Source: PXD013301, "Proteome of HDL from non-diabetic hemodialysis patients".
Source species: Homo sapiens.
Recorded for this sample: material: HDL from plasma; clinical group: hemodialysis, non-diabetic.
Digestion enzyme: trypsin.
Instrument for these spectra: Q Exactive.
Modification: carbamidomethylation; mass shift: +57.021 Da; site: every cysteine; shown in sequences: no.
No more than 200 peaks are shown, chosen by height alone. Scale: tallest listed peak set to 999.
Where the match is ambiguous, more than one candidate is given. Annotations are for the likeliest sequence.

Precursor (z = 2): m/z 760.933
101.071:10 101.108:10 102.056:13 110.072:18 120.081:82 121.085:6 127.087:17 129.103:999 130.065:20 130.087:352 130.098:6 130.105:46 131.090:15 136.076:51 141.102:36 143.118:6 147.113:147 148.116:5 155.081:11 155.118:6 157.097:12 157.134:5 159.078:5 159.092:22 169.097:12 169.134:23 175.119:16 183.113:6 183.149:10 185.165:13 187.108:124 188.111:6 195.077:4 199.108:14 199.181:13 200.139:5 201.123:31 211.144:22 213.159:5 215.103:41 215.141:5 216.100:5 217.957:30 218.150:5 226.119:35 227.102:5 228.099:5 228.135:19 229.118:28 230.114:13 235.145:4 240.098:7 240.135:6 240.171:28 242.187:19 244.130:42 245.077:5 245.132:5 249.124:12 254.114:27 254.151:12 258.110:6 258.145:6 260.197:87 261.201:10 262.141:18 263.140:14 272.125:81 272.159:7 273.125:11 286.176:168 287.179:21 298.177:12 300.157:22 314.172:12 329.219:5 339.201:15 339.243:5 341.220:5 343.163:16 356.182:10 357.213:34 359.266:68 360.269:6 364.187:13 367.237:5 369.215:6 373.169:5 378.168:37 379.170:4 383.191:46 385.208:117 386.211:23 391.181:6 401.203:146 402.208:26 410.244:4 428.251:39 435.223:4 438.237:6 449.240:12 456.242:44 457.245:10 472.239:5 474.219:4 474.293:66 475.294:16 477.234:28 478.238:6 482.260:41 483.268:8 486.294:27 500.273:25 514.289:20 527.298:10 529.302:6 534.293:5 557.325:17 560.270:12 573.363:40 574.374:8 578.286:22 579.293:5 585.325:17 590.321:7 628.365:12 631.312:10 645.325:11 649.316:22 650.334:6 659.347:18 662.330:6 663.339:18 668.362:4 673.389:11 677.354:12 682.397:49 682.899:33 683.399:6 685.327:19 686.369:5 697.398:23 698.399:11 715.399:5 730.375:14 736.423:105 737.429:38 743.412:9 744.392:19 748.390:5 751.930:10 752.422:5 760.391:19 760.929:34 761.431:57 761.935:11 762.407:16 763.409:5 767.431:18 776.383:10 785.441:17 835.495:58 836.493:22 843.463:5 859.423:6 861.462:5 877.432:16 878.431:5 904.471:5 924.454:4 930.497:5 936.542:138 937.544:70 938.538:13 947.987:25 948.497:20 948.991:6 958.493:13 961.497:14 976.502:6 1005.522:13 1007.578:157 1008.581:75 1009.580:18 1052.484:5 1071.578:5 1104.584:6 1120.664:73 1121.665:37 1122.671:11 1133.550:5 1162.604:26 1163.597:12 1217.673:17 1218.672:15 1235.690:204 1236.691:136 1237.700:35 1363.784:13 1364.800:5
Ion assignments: none made
Peptide matches: no confident match
Measured neutral mass: 1519.851 Da